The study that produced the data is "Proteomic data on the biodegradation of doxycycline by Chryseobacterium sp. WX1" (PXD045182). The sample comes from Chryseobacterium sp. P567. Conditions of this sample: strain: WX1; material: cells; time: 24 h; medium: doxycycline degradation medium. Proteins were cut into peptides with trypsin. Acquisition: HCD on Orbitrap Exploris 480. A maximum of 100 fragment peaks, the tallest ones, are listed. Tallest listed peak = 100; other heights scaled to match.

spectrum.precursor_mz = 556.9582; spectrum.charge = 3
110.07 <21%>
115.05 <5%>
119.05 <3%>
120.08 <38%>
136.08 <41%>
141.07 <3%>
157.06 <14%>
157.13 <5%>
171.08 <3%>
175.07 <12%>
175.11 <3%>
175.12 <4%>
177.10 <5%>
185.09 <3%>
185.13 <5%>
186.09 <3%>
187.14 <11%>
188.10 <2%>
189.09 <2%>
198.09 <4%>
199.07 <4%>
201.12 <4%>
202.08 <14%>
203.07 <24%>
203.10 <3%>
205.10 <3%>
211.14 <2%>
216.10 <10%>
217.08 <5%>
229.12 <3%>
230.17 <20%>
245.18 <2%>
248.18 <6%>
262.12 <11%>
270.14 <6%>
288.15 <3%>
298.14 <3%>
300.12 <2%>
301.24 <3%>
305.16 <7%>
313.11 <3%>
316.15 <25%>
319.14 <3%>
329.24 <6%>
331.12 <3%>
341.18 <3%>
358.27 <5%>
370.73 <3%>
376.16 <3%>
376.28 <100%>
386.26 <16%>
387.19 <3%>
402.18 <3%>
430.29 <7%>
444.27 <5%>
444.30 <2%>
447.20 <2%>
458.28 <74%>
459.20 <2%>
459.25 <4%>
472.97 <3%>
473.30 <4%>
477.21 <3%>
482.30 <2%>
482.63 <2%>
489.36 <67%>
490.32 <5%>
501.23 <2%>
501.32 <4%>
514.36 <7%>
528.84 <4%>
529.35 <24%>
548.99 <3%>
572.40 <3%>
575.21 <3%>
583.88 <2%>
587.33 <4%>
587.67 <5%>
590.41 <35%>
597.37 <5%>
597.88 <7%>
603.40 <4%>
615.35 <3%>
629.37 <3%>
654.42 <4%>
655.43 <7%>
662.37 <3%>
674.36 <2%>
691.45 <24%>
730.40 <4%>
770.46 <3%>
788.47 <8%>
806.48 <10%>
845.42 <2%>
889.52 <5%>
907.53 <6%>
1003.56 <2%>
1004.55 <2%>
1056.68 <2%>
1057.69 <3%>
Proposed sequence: SDLAGGFNTDTTLK[+229.1629] - near certain, 99%
Chemical formula: C69[13C]4H118N17[15N]O26
Precursor mass error: -2.5 ppm
Intensity explained: 55%
Measured neutral mass: 1667.853 Da
Order taken from the database: S1-D2, F7-N8
Annotated peaks: 376.28: y1 +K[+229.1629], 489.36: y2 +L, 245.18: y2++, 590.41: y3 +T, 691.45: y4 +T, 806.48: y5 +D, 907.53: y6 +T, 203.07: b2 +SD, 316.15: b3 +L, 387.19: b4 +A, 501.23: b6 +GG, 358.27: y1-H2O, 572.40: y3-H2O, 788.47: y5-H2O, 889.52: y6-H2O, 1003.56: y7-H2O, 1004.55: y7-NH3, 298.14: b3-H2O, 175.07: a2, 288.15: a3, 115.05: internal GG, 157.13: internal LA-CO, 175.11: internal TT-CO, 177.10: internal GF-CO, 185.09: internal TT-H2O, 185.13: internal LA, 186.09: internal AGG, 188.10: internal NT-CO, 189.09: internal TD-CO, 198.09: internal NT-H2O, 199.07: internal TD-H2O, 201.12: internal DL-CO, 203.10: internal TT, 205.10: internal GF, 216.10: internal NT, 217.08: internal TD, 229.12: internal DL, 262.12: internal FN, 319.14: internal GFN, 376.16: internal GGFN, 120.08: imm. F, 230.17: whole tag